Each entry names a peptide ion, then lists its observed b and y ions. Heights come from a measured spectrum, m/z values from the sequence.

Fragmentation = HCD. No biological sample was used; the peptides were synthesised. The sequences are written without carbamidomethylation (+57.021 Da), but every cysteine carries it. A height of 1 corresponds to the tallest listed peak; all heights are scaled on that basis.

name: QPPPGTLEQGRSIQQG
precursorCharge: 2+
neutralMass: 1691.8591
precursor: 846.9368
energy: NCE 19
ions:
  204.098: 0.12  # y2
  226.119: 0.03  # b2
  323.171: 0.01  # b3
  332.156: 0.13  # y3
  445.241: 0.01  # y4
  532.273: 0.02  # y5
  685.855: 0.01  # y13++
  688.374: 0.02  # y6
  734.381: 1.00  # y14++
  745.392: 0.10  # b14++
  745.395: 0.10  # y7
  782.908: 0.08  # y15++
  809.421: 0.02  # b15++
  820.420: 0.04  # b8
  873.454: 0.08  # y8
  1002.496: 0.12  # y9
  1115.580: 0.05  # y10
  1216.628: 0.02  # y11
  1273.650: 0.01  # y12
  1361.717: 0.01  # b13
  1370.702: 0.04  # y13
  1467.755: 0.10  # y14

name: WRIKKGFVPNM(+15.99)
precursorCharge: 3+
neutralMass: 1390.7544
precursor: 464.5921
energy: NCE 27
ions:
  166.053: 0.28  # y1
  280.096: 0.04  # y2
  343.188: 0.02  # b2
  356.734: 0.05  # b5++
  377.149: 0.09  # y3
  456.272: 0.01  # b3
  458.779: 0.05  # b7++
  508.314: 1.00  # b8++
  556.840: 0.09  # b9++
  584.367: 0.05  # b4
  613.861: 0.55  # b10++
  712.462: 0.02  # b5
  916.552: 0.02  # b7
  1015.620: 0.05  # b8

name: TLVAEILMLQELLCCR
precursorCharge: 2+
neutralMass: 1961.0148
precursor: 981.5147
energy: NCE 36
ions:
  175.119: 0.36  # y1
  215.139: 0.75  # b2
  314.207: 0.32  # b3
  335.150: 0.23  # y2
  495.180: 0.35  # y3
  627.371: 0.25  # b6
  721.348: 0.29  # y5
  850.391: 0.35  # y6
  978.450: 0.70  # y7
  1091.534: 0.99  # y8
  1222.574: 1.00  # y9
  1335.658: 0.32  # y10

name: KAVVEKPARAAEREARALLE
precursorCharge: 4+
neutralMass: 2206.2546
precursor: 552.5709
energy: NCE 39
ions:
  148.060: 0.45  # y1
  200.139: 0.08  # b2
  261.145: 0.07  # y2
  299.208: 0.06  # b3
  398.276: 0.03  # b4
  479.277: 0.12  # y8++
  518.290: 0.14  # y14+++
  560.988: 0.47  # y15+++
  604.003: 0.15  # y16+++
  614.836: 0.05  # y11++
  637.025: 0.47  # y17+++
  670.048: 0.85  # y18+++
  672.404: 0.08  # y6
  693.727: 1.00  # y19+++
  776.931: 0.10  # y14++
  801.446: 0.06  # y7
  905.500: 0.07  # y16++
  955.034: 0.05  # y17++

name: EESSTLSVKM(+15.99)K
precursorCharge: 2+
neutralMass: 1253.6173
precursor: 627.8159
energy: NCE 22
ions:
  147.113: 0.12  # y1
  259.092: 0.36  # b2
  294.148: 0.22  # y2
  346.124: 0.11  # b3
  422.243: 0.23  # y3
  455.257: 0.09  # y8++
  498.773: 1.00  # y9++
  521.312: 0.15  # y4
  534.204: 0.04  # b5
  563.295: 0.32  # y10++
  608.344: 0.64  # y5
  647.288: 0.13  # b6
  721.428: 0.32  # y6
  822.475: 0.24  # y7
  909.507: 0.24  # y8
  996.539: 0.56  # y9
  1108.519: 0.10  # b10

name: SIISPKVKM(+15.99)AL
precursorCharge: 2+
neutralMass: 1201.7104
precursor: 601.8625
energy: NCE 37
ions:
  132.102: 0.08  # y1
  201.123: 1.00  # b2
  203.139: 0.08  # y2
  314.207: 0.17  # b3
  350.174: 0.08  # y3
  353.220: 0.02  # y6++
  401.239: 0.06  # b4
  401.746: 0.18  # y7++
  445.262: 0.14  # y8++
  478.269: 0.21  # y4
  501.804: 0.06  # y9++
  577.338: 0.12  # y5
  626.387: 0.02  # b6
  705.433: 0.09  # y6
  725.456: 0.09  # b7
  802.486: 0.40  # y7
  853.551: 0.10  # b8
  889.518: 0.32  # y8
  1002.602: 0.17  # y9

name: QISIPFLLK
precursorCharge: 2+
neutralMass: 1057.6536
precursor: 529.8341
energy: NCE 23
ions:
  147.113: 0.03  # y1
  242.150: 0.11  # b2
  260.197: 0.03  # y2
  309.205: 0.03  # y5++
  329.182: 0.01  # b3
  365.747: 0.01  # y6++
  373.281: 0.01  # y3
  409.263: 0.01  # y7++
  442.266: 0.01  # b4
  520.349: 0.02  # y4
  617.402: 1.00  # y5
  730.486: 0.04  # y6
  817.518: 0.49  # y7
  912.555: 0.01  # b8
  930.602: 0.02  # y8

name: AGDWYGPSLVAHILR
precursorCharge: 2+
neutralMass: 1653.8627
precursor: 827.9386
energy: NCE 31
ions:
  129.066: 0.01  # b2
  175.119: 0.07  # y1
  244.093: 0.06  # b3
  288.203: 0.06  # y2
  401.287: 0.05  # y3
  430.172: 0.13  # b4
  454.787: 0.01  # y8++
  503.314: 0.07  # y9++
  531.825: 0.14  # y10++
  538.346: 0.09  # y4
  593.235: 0.10  # b5
  609.383: 0.15  # y5
  613.356: 0.14  # y11++
  650.257: 0.05  # b6
  706.396: 0.09  # y12++
  708.452: 0.16  # y6
  763.909: 0.03  # y13++
  792.420: 0.01  # y14++
  821.536: 0.05  # y7
  908.568: 0.05  # y8
  947.426: 0.01  # b9
  1005.620: 0.47  # y9
  1046.494: 0.01  # b10
  1062.642: 1.00  # y10
  1225.705: 0.30  # y11
  1254.590: 0.03  # b12
  1367.674: 0.01  # b13
  1480.758: 0.01  # b14

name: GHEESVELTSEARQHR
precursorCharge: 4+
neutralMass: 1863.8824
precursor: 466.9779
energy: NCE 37
ions:
  175.119: 0.63  # y1
  195.088: 0.37  # b2
  324.130: 0.22  # b3
  334.191: 0.31  # y5++
  442.228: 0.49  # y7++
  453.173: 0.22  # b4
  492.752: 1.00  # y8++
  540.205: 0.45  # b5
  549.294: 0.78  # y9++
  613.815: 0.32  # y10++
  639.273: 0.16  # b6
  768.316: 0.11  # b7

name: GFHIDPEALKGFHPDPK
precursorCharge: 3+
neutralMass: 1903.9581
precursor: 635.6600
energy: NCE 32
ions:
  147.113: 0.19  # y1
  180.100: 0.19  # y3++
  205.097: 0.03  # b2
  244.166: 1.00  # y2
  342.156: 0.46  # b3
  455.240: 0.09  # b4
  456.245: 0.12  # y4
  570.267: 0.22  # b5
  668.356: 0.08  # y12++
  725.367: 0.07  # b13++
  725.870: 0.08  # y13++
  740.373: 0.03  # y6
  782.412: 0.03  # y14++
  797.394: 0.12  # y7
  831.407: 0.10  # b15++
  925.489: 0.06  # y8
  980.484: 0.05  # b9
  1108.579: 0.03  # b10
  1109.610: 0.05  # y10

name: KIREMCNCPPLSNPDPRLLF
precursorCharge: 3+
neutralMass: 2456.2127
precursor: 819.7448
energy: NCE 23
ions:
  166.086: 0.05  # y1
  242.186: 0.01  # b2
  398.287: 0.01  # b3
  429.248: 0.06  # y7++
  466.726: 0.01  # b7++
  486.269: 0.01  # y8++
  546.741: 0.17  # b8++
  595.267: 0.16  # b9++
  634.854: 0.01  # y11++
  643.794: 0.09  # b10++
  645.408: 0.83  # y5
  658.370: 0.02  # b5
  683.380: 0.34  # y12++
  700.336: 0.25  # b11++
  743.852: 0.13  # b12++
  763.395: 0.02  # y13++
  800.873: 0.30  # b13++
  818.401: 0.01  # b6
  820.417: 1.00  # y14++
  849.400: 0.01  # b14++
  857.488: 0.16  # y7
  906.913: 0.65  # b15++
  932.444: 0.03  # b7
  971.531: 0.07  # y8
  1058.563: 0.14  # y9
  1092.475: 0.08  # b8
  1171.647: 0.02  # y10
  1268.700: 0.05  # y11
  1365.753: 0.02  # y12

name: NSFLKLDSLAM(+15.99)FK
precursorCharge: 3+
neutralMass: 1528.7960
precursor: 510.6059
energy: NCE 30
ions:
  147.113: 0.13  # y1
  202.082: 0.30  # b2
  256.630: 0.05  # y4++
  294.181: 0.25  # y2
  313.173: 0.05  # y5++
  349.151: 0.15  # b3
  441.217: 0.21  # y3
  462.235: 0.03  # b4
  512.254: 1.00  # y4
  534.792: 0.48  # y9++
  591.334: 0.56  # y10++
  625.338: 0.24  # y5
  664.868: 0.49  # y11++
  708.384: 0.36  # y12++
  712.370: 0.34  # y6
  827.397: 0.34  # y7
  905.473: 0.05  # b8
  940.481: 0.52  # y8
  1068.576: 0.15  # y9

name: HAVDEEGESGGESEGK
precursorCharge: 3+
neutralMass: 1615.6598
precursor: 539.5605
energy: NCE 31
ions:
  204.134: 0.27  # y2
  209.103: 0.11  # b2
  308.172: 0.09  # b3
  341.146: 0.16  # b6++
  375.667: 0.14  # y8++
  420.209: 0.17  # y4
  423.199: 0.21  # b4
  552.241: 0.71  # b5
  606.273: 0.37  # y6
  663.294: 0.79  # y7
  681.284: 0.51  # b6
  738.305: 0.43  # b7
  750.326: 1.00  # y8
  867.348: 0.36  # b8
  936.391: 0.12  # y10